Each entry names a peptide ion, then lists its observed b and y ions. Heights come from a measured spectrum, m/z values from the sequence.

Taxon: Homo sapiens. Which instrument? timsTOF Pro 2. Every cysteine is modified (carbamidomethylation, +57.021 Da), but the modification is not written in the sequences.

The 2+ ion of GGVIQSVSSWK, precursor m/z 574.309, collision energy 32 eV
- 1001.505 : 25 "b10"
- 934.499 : 53 "y8"
- 821.415 : 100 "y7"
- 728.394 : 33 "b8"
- 693.357 : 64 "y6"
- 606.325 : 74 "y5"
- 507.256 : 72 "y4"
- 420.224 : 44 "y3"
- 327.203 : 25 "b4"

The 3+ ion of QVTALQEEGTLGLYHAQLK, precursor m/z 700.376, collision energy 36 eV
- 1458.759 : 5 "y13"
- 1200.674 : 72 "y11"
- 1042.604 : 57 "y9"
- 936.497 : 28 "y17++"
- 929.520 : 100 "y8"
- 885.973 : 52 "y16++"
- 872.499 : 48 "y7"
- 850.454 : 46 "y15++"
- 793.912 : 51 "y14++"
- 759.415 : 32 "y6"
- 600.840 : 86 "y11++"
- 596.352 : 53 "y5"
- 513.303 : 31 "b5"
- 465.264 : 70 "y8++"
- 459.293 : 38 "y4"
- 400.219 : 31 "b4"

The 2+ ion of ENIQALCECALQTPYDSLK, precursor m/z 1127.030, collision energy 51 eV
- 1584.703 : 50 "y13"
- 1295.630 : 16 "y11"
- 1118.460 : 12 "b9"
- 958.430 : 26 "b8"
- 951.478 : 16 "y8"
- 829.387 : 24 "b7"
- 823.420 : 100 "y7"
- 722.372 : 66 "y6"
- 669.357 : 32 "b6"
- 625.319 : 62 "y5"
- 556.273 : 65 "b5"
- 485.235 : 94 "b4"
- 357.177 : 55 "b3"
- 347.229 : 62 "y3"

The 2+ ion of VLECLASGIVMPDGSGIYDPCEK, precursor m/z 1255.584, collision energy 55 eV
- 1680.761 : 17 "y15"
- 1567.677 : 11 "y14"
- 1529.734 : 4 "b15"
- 1468.608 : 14 "y13"
- 1442.702 : 8 "b14"
- 1385.680 : 13 "b13"
- 1337.568 : 66 "y12"
- 1270.653 : 6 "b12"
- 1240.515 : 18 "y11"
- 1173.601 : 32 "b11"
- 1125.488 : 20 "y10"
- 1068.467 : 12 "y9"
- 1042.560 : 78 "b10"
- 981.435 : 28 "y8"
- 943.492 : 83 "b9"
- 924.413 : 2 "y7"
- 830.408 : 62 "b8"
- 811.329 : 42 "y6"
- 773.386 : 32 "b7"
- 686.354 : 57 "b6"
- 648.266 : 59 "y5"
- 615.317 : 38 "b5"
- 533.239 : 100 "y4"
- 502.233 : 40 "b4"
- 436.186 : 12 "y3"
- 342.202 : 12 "b3"

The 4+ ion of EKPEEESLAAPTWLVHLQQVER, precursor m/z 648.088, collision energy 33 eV
- 1408.770 : 56 "y11"
- 1121.643 : 76 "y9"
- 1084.516 : 42 "b10"
- 1013.479 : 28 "b9"
- 1008.559 : 54 "y8"
- 942.441 : 68 "b8"
- 924.510 : 72 "y16++"
- 909.490 : 72 "y7"
- 909.457 : 50 "b16++"
- 829.357 : 25 "b7"
- 824.452 : 32 "y14++"
- 788.933 : 16 "y13++"
- 772.431 : 47 "y6"
- 753.415 : 78 "y12++"
- 704.888 : 100 "y11++"
- 659.347 : 78 "y5"
- 654.365 : 81 "y10++"
- 613.283 : 45 "b5"
- 561.325 : 61 "y9++"
- 531.289 : 59 "y4"
- 507.243 : 78 "b9++"
- 371.666 : 18 "b6++"

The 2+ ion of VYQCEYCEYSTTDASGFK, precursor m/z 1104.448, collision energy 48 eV
- 1132.407 : 54 "b8"
- 1076.490 : 44 "y10"
- 913.426 : 75 "y9"
- 843.334 : 100 "b6"
- 826.394 : 50 "y8"
- 725.346 : 51 "y7"
- 680.271 : 67 "b5"
- 624.299 : 57 "y6"
- 509.272 : 80 "y5"
- 438.235 : 51 "y4"
- 391.198 : 78 "b3"

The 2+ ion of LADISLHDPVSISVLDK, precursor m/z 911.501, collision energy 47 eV
- 1447.779 : 34 "b14"
- 1409.763 : 63 "y13"
- 1261.679 : 32 "b12"
- 1209.647 : 44 "y11"
- 1072.589 : 30 "y10"
- 1061.563 : 28 "b10"
- 957.562 : 71 "y9"
- 865.441 : 53 "b8"
- 761.440 : 36 "y7"
- 750.414 : 66 "b7"
- 674.408 : 54 "y6"
- 613.356 : 34 "b6"
- 561.324 : 77 "y5"
- 500.271 : 60 "b5"
- 474.292 : 51 "y4"
- 413.239 : 78 "b4"
- 375.224 : 100 "y3"
- 300.155 : 69 "b3"
- 262.140 : 53 "y2"

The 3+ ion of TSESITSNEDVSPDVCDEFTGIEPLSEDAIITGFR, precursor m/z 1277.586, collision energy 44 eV
- 1447.743 : 54 "y13"
- 1334.626 : 82 "y24++"
- 1318.700 : 37 "y12"
- 1250.538 : 24 "b12"
- 1163.506 : 100 "b11"
- 1135.536 : 28 "y20++"
- 949.411 : 54 "b9"
- 892.489 : 32 "y8"
- 724.375 : 55 "y13++"
- 659.854 : 51 "y12++"
- 593.341 : 77 "y5"
- 518.246 : 46 "b5"
- 480.257 : 97 "y4"

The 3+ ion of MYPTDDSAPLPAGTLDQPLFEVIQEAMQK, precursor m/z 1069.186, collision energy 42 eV
- 1432.750 : 29 "y12"
- 1259.561 : 37 "b12"
- 1198.630 : 27 "y22++"
- 1091.471 : 48 "b10"
- 1058.043 : 32 "y19++"
- 946.503 : 48 "y8"
- 881.335 : 17 "b8"
- 847.434 : 27 "y7"
- 810.297 : 5 "b7"
- 734.350 : 52 "y6"
- 716.879 : 100 "y12++"
- 608.238 : 21 "b5"
- 477.249 : 35 "y4"

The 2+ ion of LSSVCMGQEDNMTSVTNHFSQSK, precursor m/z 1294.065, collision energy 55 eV
- 1480.685 : 52 "y13"
- 1235.601 : 50 "y11"
- 1221.487 : 50 "b11"
- 1134.554 : 72 "y10"
- 948.453 : 83 "y8"
- 733.363 : 74 "y6"
- 678.295 : 55 "b6"
- 596.304 : 100 "y5"
- 449.235 : 60 "y4"

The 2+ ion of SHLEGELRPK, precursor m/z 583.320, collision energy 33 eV
- 941.541 : 91 "y8"
- 922.474 : 57 "b8"
- 828.457 : 65 "y7"
- 699.415 : 61 "y6"
- 653.289 : 52 "b6"
- 513.351 : 100 "y4"

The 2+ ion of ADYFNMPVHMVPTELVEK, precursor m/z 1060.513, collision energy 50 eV
- 1206.507 : 37 "b10"
- 1075.467 : 42 "b9"
- 914.519 : 10 "y8"
- 815.451 : 50 "y7"
- 742.286 : 43 "b6"
- 617.350 : 85 "y5"
- 611.246 : 100 "b5"
- 488.308 : 28 "y4"
- 350.135 : 59 "b3"
- 276.155 : 52 "y2"

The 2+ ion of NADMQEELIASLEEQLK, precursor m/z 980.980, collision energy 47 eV
- 1401.747 : 38 "y12"
- 1044.467 : 57 "b9"
- 1030.578 : 29 "y9"
- 931.383 : 45 "b8"
- 917.494 : 100 "y8"
- 846.457 : 44 "y7"
- 818.299 : 52 "b7"
- 759.425 : 42 "y6"
- 689.256 : 92 "b6"
- 646.341 : 67 "y5"
- 560.213 : 16 "b5"
- 517.298 : 37 "y4"
- 432.155 : 91 "b4"
- 301.114 : 52 "b3"